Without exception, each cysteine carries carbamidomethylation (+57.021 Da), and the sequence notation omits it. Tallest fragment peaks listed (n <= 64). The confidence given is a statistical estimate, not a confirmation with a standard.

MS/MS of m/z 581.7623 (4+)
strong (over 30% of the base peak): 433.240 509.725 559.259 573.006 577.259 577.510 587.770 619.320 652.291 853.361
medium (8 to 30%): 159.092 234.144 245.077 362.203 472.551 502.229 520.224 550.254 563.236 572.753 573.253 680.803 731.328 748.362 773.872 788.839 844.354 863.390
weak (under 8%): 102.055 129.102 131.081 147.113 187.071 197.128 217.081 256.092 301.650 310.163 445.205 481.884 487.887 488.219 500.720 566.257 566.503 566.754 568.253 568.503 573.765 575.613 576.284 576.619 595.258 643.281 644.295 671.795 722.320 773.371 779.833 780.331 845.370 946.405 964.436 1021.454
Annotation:
- y1 +K, 147.11
- y2 +S, 234.14
- y3 +Q, 362.20
- y4 +A, 433.24
- y5 +W, 619.32
- y5++, 310.16
- y6 +E, 748.36
- y7 +D, 863.39
- y8 +T, 964.44
- y9 +G, 1021.45
- b5, 644.30
- b6 +S, 731.33
- b8++ +GT, 445.21
- b9++ +E, 509.73
- b10++ +V, 559.26
- b11++ +G, 587.77
- b12++ +E, 652.29
- b13++ +G, 680.80
- b14+++ +T, 487.89
- b15++ +D, 788.84
- b16++ +E, 853.36
- b17++ +W, 946.41
- y1-H2O, 129.10
- y5-NH3++, 301.65
- y9-H2O++, 502.23
- y10-H2O++, 566.75
- y11-H2O++, 595.26
- b9-H2O++, 500.72
- b10-H2O++, 550.25
- b12-H2O++, 643.28
- b13-H2O++, 671.80
- b14-H2O++, 722.32
- b15-H2O++, 779.83
- b15-NH3++, 780.33
- b16-H2O++, 844.35
- precursor-H2O++++, 577.26
- precursor-NH3++++, 577.51
- internal GE, 187.07
- internal TD, 217.08
- internal DE, 245.08
- Imm-E, 102.06
- Imm-W, 159.09
- b14+++ M+1, 488.22
ID: KRDEDSGTEVGEGTDEWAQSK
Estimated probability: 0.99
PTMs: none
Calculated mass: 2323.0200 Da
Precursor error: +0.0 ppm
Bond coverage: 15 of 20
Neutral mass: 2323.020 Da
Residues the ladder does not order: K1-D5, G7-T8

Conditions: The method of fragmentation was HCD. Sample: chemically synthesised peptides.